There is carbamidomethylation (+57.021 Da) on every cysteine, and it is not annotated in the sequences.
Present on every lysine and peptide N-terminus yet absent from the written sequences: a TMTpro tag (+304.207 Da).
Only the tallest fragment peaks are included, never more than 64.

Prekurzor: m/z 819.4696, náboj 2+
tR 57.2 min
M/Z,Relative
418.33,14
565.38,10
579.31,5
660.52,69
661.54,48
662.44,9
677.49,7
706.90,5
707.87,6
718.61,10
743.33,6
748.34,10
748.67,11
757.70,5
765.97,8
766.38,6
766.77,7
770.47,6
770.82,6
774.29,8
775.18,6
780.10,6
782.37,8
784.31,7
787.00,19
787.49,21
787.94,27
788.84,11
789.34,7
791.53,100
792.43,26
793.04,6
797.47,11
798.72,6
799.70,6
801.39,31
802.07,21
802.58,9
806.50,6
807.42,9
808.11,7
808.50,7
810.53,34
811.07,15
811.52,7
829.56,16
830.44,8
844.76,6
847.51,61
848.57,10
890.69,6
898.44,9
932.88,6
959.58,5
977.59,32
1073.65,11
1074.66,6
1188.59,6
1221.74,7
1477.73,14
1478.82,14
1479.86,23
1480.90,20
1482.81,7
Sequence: LQDSVPENK
Estimated probability: 99%
Close rivals: -
Mods: only the fixed ones
Elemental formula: C59[13C]14H122N14[15N]4O23
Precursor mass error: -2.1 ppm
Cleavages seen: 5 of 8
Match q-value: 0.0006
Residues whose order the peaks leave open: Q2-D3, P6-E7, N8-K9
What each peak is:
- 418.33: b1
- 565.38: y2
- 677.49: y3-NH3
- 748.34: b4
- 791.53: y4
- 792.43: y4 13C
- 810.53: precursor-H2O++
- 829.56: b5-H2O
- 847.51: b5
- 848.57: b5 13C
- 890.69: y5
- 959.58: y6-H2O
- 977.59: y6
- 1073.65: b7

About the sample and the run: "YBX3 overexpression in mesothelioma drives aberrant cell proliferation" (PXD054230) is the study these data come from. The sample was taken from Homo sapiens. Enzymatic digestion was performed using trypsin. Precursors were fragmented using CID; instrument: Orbitrap Fusion Lumos. Low-resolution MS/MS; allow 0.5 m/z on fragment masses.